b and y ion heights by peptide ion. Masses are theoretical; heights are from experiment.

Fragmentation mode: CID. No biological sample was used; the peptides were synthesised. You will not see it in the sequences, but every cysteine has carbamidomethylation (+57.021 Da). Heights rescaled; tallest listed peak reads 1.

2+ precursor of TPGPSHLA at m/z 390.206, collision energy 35
199.108 ... 0.25 b(2)
203.139 ... 0.09 y(2)
256.129 ... 0.06 b(3)
262.645 ... 0.03 y(5)^2+
289.140 ... 0.07 b(6)^2+
291.156 ... 0.27 y(6)^2+
340.198 ... 1.00 y(3)
345.682 ... 0.46 b(7)^2+
353.182 ... 0.03 b(4)
427.230 ... 0.04 y(4)
524.283 ... 0.13 y(5)
577.273 ... 0.25 b(6)
581.304 ... 0.61 y(6)
678.357 ... 0.04 y(7)

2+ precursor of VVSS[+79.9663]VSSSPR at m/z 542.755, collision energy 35
175.119 ... 0.01 y(1)
199.144 ... 0.09 b(2)
272.172 ... 0.05 y(2)
286.176 ... 0.02 b(3)
359.204 ... 0.03 y(3)
400.171 ... 0.01 y(7)^2+
443.687 ... 0.15 y(8)^2+
446.236 ... 0.02 y(4)
493.221 ... 1.00 y(9)^2+
533.268 ... 0.45 y(5)
799.335 ... 0.04 y(7)
886.367 ... 0.29 y(8)
910.392 ... 0.01 b(9)

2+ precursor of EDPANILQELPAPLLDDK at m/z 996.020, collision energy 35
377.167 ... 0.03 y(3)
490.251 ... 0.04 y(4)
527.210 ... 0.02 b(5)
603.335 ... 0.01 y(5)
619.835 ... 0.03 y(11)^2+
640.294 ... 0.11 b(6)
700.388 ... 0.37 y(6)
753.378 ... 0.11 b(7)
771.425 ... 0.04 y(7)
868.477 ... 1.00 y(8)
873.985 ... 0.46 y(16)^2+
881.436 ... 0.11 b(8)
931.499 ... 0.02 y(17)^2+
981.562 ... 0.31 y(9)
1010.479 ... 0.08 b(9)
1110.604 ... 0.19 y(10)
1123.563 ... 0.48 b(10)
1220.616 ... 0.04 b(11)
1238.663 ... 0.20 y(11)
1291.653 ... 0.16 b(12)
1351.747 ... 0.36 y(12)
1464.831 ... 0.05 y(13)
1501.790 ... 0.04 b(14)
1578.874 ... 0.03 y(14)
1614.874 ... 0.03 b(15)
1729.901 ... 0.02 b(16)

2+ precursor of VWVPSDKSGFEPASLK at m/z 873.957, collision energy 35
286.155 ... 0.17 b(2)
347.229 ... 0.02 y(3)
385.223 ... 0.06 b(3)
515.319 ... 0.20 y(5)
532.293 ... 0.02 y(10)^2+
589.806 ... 0.03 y(11)^2+
633.322 ... 0.04 y(12)^2+
644.361 ... 0.04 y(6)
681.849 ... 1.00 y(13)^2+
684.335 ... 0.03 b(6)
731.383 ... 0.52 y(14)^2+
791.430 ... 0.03 y(7)
800.904 ... 0.04 b(15)^2+
812.430 ... 0.02 b(7)
824.422 ... 0.05 y(15)^2+
848.451 ... 0.23 y(8)
899.462 ... 0.03 b(8)
935.483 ... 0.23 y(9)
956.484 ... 0.01 b(9)
1063.578 ... 0.19 y(10)
1103.552 ... 0.05 b(10)
1178.605 ... 0.04 y(11)
1232.595 ... 0.10 b(11)
1265.637 ... 0.05 y(12)
1362.690 ... 0.80 y(13)
1400.684 ... 0.01 b(13)
1461.758 ... 0.06 y(14)
1487.717 ... 0.01 b(14)
1600.801 ... 0.02 b(15)